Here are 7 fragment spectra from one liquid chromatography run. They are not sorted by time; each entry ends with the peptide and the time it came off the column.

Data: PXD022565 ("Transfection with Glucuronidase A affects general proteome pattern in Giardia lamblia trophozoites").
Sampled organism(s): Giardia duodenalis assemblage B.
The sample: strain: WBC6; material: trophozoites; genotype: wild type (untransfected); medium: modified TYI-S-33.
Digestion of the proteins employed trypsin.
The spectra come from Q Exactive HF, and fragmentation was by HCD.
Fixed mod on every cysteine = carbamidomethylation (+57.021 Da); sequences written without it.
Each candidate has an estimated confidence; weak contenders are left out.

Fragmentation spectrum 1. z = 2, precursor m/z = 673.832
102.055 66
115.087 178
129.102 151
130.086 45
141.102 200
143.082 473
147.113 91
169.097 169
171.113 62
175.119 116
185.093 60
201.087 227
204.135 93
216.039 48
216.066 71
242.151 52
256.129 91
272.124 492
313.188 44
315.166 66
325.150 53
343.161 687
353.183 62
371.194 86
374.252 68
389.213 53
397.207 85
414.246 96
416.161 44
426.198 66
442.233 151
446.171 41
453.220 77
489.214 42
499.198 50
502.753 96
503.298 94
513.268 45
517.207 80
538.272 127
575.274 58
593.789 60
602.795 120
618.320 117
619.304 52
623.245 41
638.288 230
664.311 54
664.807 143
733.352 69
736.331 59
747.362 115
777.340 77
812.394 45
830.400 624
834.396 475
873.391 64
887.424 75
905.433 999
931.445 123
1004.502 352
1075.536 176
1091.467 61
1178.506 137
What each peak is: imm. E at 102.055, a2+ at 115.087, y1-H2O+ at 129.102, y1-NH3+ at 130.086, b2+ at 143.082, y1+ at 147.113, int AV at 171.113, int AE at 201.087, int AVA at 242.151, b3+ at 272.124, a4+ at 315.166, b4-H2O+ at 325.150, b4+ at 343.161, int AEAV at 371.194, y3+ at 374.252, b5+ at 442.233, y8++ at 453.220, y9++ at 502.753, y4+ at 503.298, b6+ at 513.268, y10++ at 538.272, y11-H2O++ at 593.789, y11++ at 602.795, y5+ at 618.320, y6+ at 747.362, y7+ at 834.396, y8-H2O+ at 887.424, y8+ at 905.433, y9+ at 1004.502, y10+ at 1075.536
Candidate: AAEAVASEDEARK, 0.99
Eluted at 12.8 min

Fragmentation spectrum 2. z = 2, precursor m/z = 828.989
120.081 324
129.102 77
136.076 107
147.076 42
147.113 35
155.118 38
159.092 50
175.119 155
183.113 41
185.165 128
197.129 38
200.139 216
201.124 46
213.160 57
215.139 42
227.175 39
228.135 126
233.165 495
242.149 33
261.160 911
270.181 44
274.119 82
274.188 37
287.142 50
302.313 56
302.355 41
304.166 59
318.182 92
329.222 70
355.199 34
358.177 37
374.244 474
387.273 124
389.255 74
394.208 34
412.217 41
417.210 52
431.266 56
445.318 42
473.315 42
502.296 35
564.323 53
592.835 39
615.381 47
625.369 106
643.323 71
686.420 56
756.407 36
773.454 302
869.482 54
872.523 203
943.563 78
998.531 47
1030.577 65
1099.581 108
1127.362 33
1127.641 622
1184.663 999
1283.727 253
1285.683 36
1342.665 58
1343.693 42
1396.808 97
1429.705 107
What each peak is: imm. F at 120.081, y1+ at 175.119, int LV-CO at 185.165, int LV at 213.160, int IL at 227.175, a2+ at 233.165, b2+ at 261.160, int LVG at 270.181, y2+ at 274.188, int PSAV at 355.199, b3+ at 374.244, y3+ at 387.273, a4+ at 445.318, b4+ at 473.315, y4+ at 502.296, y11++ at 564.323, y12++ at 592.835, y5+ at 615.381, y6+ at 686.420, y7+ at 773.454, y8+ at 872.523, y9+ at 943.563, y10+ at 1030.577, y11+ at 1127.641, y12+ at 1184.663, y13+ at 1283.727, y14+ at 1396.808
Candidate: FILVGPSAVSALDIVR, 0.99
Probable second peptide in the scan: NISGWTELIYAAYR, charge 2, m/z 828.92; its peaks: b2+ at 228.135, y5+ at 643.323, y6+ at 756.407, y7+ at 869.482, y8+ at 998.531, y9+ at 1099.581, y12+ at 1429.705
Eluted at 56.8 min

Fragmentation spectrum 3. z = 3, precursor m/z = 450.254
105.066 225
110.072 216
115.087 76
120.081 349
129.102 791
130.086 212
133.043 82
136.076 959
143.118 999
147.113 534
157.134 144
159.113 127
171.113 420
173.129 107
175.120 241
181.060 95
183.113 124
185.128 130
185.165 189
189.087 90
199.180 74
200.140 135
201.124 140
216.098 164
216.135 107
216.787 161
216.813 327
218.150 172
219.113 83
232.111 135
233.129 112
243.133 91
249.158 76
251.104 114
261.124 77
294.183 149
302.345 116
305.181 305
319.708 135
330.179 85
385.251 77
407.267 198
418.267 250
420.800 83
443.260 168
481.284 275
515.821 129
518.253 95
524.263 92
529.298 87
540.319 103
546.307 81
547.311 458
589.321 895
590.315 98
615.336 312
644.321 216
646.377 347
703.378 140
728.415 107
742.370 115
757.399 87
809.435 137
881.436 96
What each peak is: y1-H2O+ at 129.102, y1-NH3+ at 130.086, imm. Y at 136.076, y1+ at 147.113, y2-H2O+ at 200.140, y2-NH3+ at 201.124, b2+ at 216.135, y2+ at 218.150, y3+ at 305.181, b3+ at 330.179, y4+ at 418.267, b4+ at 443.260, y5-H2O+ at 529.298, b5+ at 540.319, y5+ at 547.311, y6+ at 646.377, b6+ at 703.378, y7+ at 809.435
Candidate: SKNIPYVEISAK, 0.99
Eluted at 28.6 min

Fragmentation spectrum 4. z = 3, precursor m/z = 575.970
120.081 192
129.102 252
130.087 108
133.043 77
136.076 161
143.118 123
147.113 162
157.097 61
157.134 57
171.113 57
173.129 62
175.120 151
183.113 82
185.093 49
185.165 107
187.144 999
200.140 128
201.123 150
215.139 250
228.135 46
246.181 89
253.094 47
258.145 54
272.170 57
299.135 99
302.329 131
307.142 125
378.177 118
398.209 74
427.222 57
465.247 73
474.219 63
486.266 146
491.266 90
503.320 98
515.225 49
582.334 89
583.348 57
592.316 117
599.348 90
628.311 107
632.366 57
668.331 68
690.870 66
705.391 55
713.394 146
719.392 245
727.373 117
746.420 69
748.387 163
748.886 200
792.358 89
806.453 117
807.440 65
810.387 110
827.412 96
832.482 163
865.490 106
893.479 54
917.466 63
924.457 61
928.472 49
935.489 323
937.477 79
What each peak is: imm. Y at 136.076, a2+ at 185.165, b4+ at 465.247, y4+ at 486.266, y9-H2O++ at 491.266, y5-NH3+ at 582.334, y5+ at 599.348, b5+ at 628.311, y6+ at 713.394, b6+ at 727.373, y8+ at 928.472
Candidate: VIHDYVATNNIRPDV, 0.99
Eluted at 31.4 min

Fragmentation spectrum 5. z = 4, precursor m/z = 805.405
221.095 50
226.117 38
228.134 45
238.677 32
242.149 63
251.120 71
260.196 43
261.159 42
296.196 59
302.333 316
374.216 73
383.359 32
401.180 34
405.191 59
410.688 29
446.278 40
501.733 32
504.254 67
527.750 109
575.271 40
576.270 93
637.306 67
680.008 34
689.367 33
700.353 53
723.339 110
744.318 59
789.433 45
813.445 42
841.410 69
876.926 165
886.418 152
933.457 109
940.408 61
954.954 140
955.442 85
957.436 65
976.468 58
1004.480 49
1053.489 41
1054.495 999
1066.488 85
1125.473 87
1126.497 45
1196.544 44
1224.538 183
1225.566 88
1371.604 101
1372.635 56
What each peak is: y3+ at 374.216, b4+ at 504.254, y9++ at 527.750, y5+ at 576.270, b19+++ at 689.367, y6+ at 723.339, b15++ at 841.410, b16++ at 876.926, y7+ at 886.418, b17++ at 933.457, b8+ at 940.408, y8+ at 957.436, b9+ at 1053.489, y9+ at 1054.495, b11+ at 1224.538
Candidate: M(ox)KDIASDYLGNKVTEAIVTVPAYFSDAQR, 0.99
Eluted at 53.2 min

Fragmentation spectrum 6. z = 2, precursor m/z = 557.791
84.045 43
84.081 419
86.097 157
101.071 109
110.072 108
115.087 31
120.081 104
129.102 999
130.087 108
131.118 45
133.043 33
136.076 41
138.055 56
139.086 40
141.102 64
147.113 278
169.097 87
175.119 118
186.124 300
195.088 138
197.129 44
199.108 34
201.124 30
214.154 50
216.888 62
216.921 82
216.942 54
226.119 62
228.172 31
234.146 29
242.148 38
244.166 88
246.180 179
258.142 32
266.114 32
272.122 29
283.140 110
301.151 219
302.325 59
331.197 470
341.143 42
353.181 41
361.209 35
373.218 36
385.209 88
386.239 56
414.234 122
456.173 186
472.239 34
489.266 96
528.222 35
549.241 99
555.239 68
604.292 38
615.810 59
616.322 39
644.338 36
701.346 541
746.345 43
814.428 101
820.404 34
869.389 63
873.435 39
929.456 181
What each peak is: imm. Q-NH3 at 84.045, imm. K-NH3 at 84.081, imm. L/I at 86.097, imm. Q at 101.071, y1-H2O+ at 129.102, y1-NH3+ at 130.087, y1+ at 147.113, b2-NH3+ at 169.097, b2+ at 186.124, y2-H2O+ at 228.172, y2+ at 246.180, b3-H2O+ at 283.140, b3+ at 301.151, int PDQ at 341.143, y3+ at 361.209, a4+ at 386.239, b4+ at 414.234, int PDQD at 456.173, y4-NH3+ at 472.239, y4+ at 489.266, int PDQDV at 555.239, y5+ at 604.292, y6+ at 701.346, y7+ at 814.428, y8+ at 929.456
Candidate: GKDLPDQDVK, 0.99
Eluted at 14.5 min

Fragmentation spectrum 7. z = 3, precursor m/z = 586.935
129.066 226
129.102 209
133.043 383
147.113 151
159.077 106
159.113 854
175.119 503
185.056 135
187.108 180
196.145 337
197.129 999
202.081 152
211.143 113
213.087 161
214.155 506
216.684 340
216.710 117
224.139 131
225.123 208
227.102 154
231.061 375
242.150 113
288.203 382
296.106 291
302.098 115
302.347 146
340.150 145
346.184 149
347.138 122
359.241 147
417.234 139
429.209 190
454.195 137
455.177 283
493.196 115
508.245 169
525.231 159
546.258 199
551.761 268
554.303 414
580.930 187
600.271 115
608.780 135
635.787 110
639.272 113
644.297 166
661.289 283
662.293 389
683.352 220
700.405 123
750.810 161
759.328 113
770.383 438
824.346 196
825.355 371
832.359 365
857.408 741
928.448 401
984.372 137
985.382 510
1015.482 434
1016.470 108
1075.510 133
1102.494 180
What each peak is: int SA at 159.077, y1+ at 175.119, int NS at 202.081, a2+ at 214.155, b2-H2O+ at 224.139, b2-NH3+ at 225.123, int DD at 231.061, b2+ at 242.150, y2+ at 288.203, int DDA at 302.098, b3-NH3+ at 340.150, y7++ at 429.209, b4-H2O+ at 454.195, b4-NH3+ at 455.177, y9++ at 508.245, b5-H2O+ at 525.231, y10++ at 551.761, y4+ at 554.303, prec-H2O+++ at 580.930, y11-NH3++ at 600.271, y11++ at 608.780, y12-NH3++ at 635.787, b6-H2O+ at 639.272, y12++ at 644.297, y5+ at 683.352, y14-NH3++ at 750.810, y14++ at 759.328, y6+ at 770.383, y7+ at 857.408, y8+ at 928.448, y9+ at 1015.482
Candidate: QIDDANSSASSEHELR, 0.99
Eluted at 16.5 min